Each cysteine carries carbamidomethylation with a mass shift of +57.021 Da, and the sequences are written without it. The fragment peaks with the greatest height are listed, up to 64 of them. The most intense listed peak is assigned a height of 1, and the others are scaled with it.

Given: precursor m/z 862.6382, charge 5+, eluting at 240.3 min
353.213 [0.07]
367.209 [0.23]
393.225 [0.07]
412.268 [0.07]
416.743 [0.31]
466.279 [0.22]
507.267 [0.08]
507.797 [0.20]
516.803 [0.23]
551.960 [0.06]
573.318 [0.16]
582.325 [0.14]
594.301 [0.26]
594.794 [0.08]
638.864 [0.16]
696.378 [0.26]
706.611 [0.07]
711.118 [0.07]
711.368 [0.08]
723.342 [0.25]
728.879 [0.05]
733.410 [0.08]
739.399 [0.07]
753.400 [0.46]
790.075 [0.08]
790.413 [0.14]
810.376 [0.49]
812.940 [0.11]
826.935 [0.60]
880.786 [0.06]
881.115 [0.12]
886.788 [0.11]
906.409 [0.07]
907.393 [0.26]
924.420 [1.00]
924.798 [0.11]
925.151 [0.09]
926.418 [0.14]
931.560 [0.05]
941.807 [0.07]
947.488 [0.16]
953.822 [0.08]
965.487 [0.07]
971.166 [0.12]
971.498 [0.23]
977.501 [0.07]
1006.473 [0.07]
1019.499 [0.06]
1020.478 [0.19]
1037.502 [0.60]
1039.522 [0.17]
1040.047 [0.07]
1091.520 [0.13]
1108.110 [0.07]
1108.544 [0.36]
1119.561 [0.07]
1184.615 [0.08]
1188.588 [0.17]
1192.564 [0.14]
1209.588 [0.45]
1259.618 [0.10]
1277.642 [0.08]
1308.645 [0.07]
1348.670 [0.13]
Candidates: {"RAALPSHVVTMLDNFPTN[+0.9840]LHPMSQLSAAVTALNSESNFAR": "65%", "RAALPSHVVTMLDNFPTNLHPMSQLSAAVTALNSESNFAR with an M+1 precursor": "20%", "RAALPSHVVTMLDNFPTNLHPMSQ[+0.9840]LSAAVTALNSESNFAR": "10%"}
From protein: Citrate synthase, mitochondrial (CS, O75390) | Measured neutral mass: 4308.155 Da
Peak annotations (first sequence):
| m/z | ion |
|---|---|
| 367.209 | b7++ |
| 393.225 | y3+ |
| 412.268 | b4+ |
| 416.743 | b8++ |
| 466.279 | b9++ |
| 507.267 | y4+ |
| 507.797 | b10-H2O++ |
| 516.803 | b10++ |
| 573.318 | b11-H2O++ |
| 582.325 | b11++ |
| 594.301 | y5+ |
| 638.864 | b12++ |
| 696.378 | b13++ |
| 723.342 | y6+ |
| 733.410 | b7+ |
| 753.400 | b14++ |
| 810.376 | y7+ |
| 826.935 | b15++ |
| 906.409 | y8-H2O+ |
| 907.393 | y8-NH3+ |
| 924.420 | y8+ |
| 924.798 | b25+++ |
| 953.822 | b26+++ |
| 977.501 | b27+++ |
| 1019.499 | y9-H2O+ |
| 1020.478 | y9-NH3+ |
| 1037.502 | y9+ |
| 1040.047 | b19++ |
| 1091.520 | y10-NH3+ |
| 1108.544 | y10+ |
| 1192.564 | y11-NH3+ |
| 1209.588 | y11+ |

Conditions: This sample is of Homo sapiens origin. Recorded for this sample: material: high-grade serous ovarian tumour tissue; clinical group: high-grade serous ovarian cancer. The protease used was trypsin. The spectra were recorded with HCD fragmentation.